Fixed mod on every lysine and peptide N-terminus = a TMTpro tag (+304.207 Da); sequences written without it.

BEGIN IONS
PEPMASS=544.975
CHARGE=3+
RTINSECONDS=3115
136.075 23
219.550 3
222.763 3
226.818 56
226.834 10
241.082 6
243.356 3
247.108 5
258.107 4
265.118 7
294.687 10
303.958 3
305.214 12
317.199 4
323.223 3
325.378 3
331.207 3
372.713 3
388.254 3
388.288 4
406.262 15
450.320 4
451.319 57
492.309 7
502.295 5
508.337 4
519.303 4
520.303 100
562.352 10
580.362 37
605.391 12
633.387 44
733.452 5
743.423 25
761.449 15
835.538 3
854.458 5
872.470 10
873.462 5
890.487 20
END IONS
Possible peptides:
- TNLQEYEK (confidence 0.99)
Modified residues: only the fixed ones
Formula: C60[13C]14H119N13[15N]4O23
Explained intensity: 74%
Bonds covered: 7 of 7
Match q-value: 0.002
From protein: Uncharacterized protein (Bd1473, Q6MMZ6)
Position in protein: 44-51
Interpreted peaks: 136.075: Y immonium, 258.107: internal QE, 305.214: whole tag, 406.262: b1+, 451.319: y1+, 492.309: a2+, 502.295: b2-H2O+, 520.303: b2+, 562.352: y2-H2O+, 580.362: y2+, 605.391: a3+, 633.387: b3+, 733.452: a4+, 743.423: y3+, 761.449: b4+, 854.458: y4-H2O+, 872.470: y4+, 873.462: b5-NH3+, 890.487: b5+

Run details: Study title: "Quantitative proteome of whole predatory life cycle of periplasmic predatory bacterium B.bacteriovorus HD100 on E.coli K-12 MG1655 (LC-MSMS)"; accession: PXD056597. The sample under study is from Bdellovibrio bacteriovorus HD100. Sample details: strain: HD100 and K-12 MG1655; material: cell pellet; genotype: wild type; medium: Ca/HEPES buffer. The digest was prepared with trypsin. MS used: Orbitrap Fusion Lumos.